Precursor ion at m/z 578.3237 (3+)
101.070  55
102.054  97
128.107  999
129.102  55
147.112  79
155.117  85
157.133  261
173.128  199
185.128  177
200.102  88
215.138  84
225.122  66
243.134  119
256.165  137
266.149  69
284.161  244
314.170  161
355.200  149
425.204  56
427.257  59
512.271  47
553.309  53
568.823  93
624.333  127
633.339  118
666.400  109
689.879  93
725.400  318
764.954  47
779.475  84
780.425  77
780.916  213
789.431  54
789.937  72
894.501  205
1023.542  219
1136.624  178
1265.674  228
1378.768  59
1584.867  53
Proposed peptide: [Acetyl]-IQAIELEDLLRYSK
Confidence: 0.99
PTMs: acetylation on the N-terminus
Elemental formula: C78H129N19O25
Cleavages seen: 11 of 13
Measured neutral mass: 1731.949 Da
Order not fixed by the main ion series: R11-S13
Ion assignments: imm Q (101.070) | imm E (102.054) | a1 (128.107) | y1-H2O (129.102) | y1 (147.112) | int(AI-CO) (157.133) | int(AI) (185.128) | int(QA) (200.102) | int(IE-CO) (215.138) | int(IE-H2O) (225.122) | int(IE) (243.134) | a2 (256.165) | b2-H2O (266.149) | b2 (284.161) | int(AIE) (314.170) | b3 (355.200) | int(AIEL) (427.257) | y8++ (512.271) | y4 (553.309) | y9++ (568.823) | y10-H2O++ (624.333) | y10++ (633.339) | y5 (666.400) | y11++ (689.879) | y12++ (725.400) | y6 (779.475) | y13-H2O++ (780.425) | y13-NH3++ (780.916) | y13++ (789.431) | y13++ iso1 (789.937) | y7 (894.501) | y8 (1023.542) | y9 (1136.624) | y10 (1265.674) | y11 (1378.768)

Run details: The sample was taken from Homo sapiens. The proteins were cleaved with trypsin. Fragment ions were generated by HCD.